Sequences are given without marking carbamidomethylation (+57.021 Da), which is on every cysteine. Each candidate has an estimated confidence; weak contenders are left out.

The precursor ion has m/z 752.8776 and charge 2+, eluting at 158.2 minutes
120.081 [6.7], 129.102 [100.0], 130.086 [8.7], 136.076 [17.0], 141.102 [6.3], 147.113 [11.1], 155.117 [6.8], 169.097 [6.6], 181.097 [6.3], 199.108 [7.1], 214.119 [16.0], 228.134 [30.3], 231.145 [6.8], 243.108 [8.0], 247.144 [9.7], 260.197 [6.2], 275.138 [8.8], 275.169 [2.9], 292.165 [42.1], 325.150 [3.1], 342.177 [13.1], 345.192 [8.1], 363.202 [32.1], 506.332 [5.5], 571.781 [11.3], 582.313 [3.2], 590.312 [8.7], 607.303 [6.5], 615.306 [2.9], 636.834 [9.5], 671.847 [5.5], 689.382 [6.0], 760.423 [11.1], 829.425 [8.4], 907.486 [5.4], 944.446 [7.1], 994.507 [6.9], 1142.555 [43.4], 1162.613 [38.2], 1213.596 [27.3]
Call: YKAPTDYCFVLK
How sure: 99%
Error: -1.7 ppm; Matched intensity: 68%; Bonds covered: 7 of 11; Protein match: Amyloid beta A4 precursor protein-binding family B member 1-interacting protein (APBB1IP, Q7Z5R6); Protein positions: 374-385; Organism: Homo sapiens; Measured neutral mass: 1503.741 Da; Order not shown by the fragments: Y1-K2, P4-T5, Y7-C8, F9-V10
Interpreted peaks:
m/z 120.081: immonium F
m/z 129.102: y1-H2O
m/z 130.086: y1-NH3
m/z 136.076: immonium Y
m/z 141.102: internal AP-CO
m/z 147.113: y1
m/z 169.097: internal AP
m/z 181.097: internal PT-H2O
m/z 199.108: internal PT
m/z 247.144: internal FV
m/z 260.197: y2
m/z 275.138: b2-NH3
m/z 292.165: b2
m/z 345.192: b3-H2O
m/z 363.202: b3
m/z 506.332: y4
m/z 571.781: y9++
m/z 607.303: y10++
m/z 829.425: y6
m/z 944.446: y7
m/z 1142.555: y9
m/z 1213.596: y10

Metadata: Sample organism: Homo sapiens. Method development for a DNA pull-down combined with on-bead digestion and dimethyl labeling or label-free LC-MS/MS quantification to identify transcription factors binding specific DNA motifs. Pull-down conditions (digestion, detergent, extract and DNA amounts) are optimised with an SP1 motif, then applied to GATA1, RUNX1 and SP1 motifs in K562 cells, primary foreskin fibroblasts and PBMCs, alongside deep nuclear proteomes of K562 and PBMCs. Sample details: material: peripheral blood mononuclear cell nuclear extract; treatment: none (nuclear proteome); extract: nuclear extract, FASP digest; method: label-free, SAX fractionation; fraction: SAX pH 8. The proteins were cleaved with trypsin. Method used for fragmentation: HCD.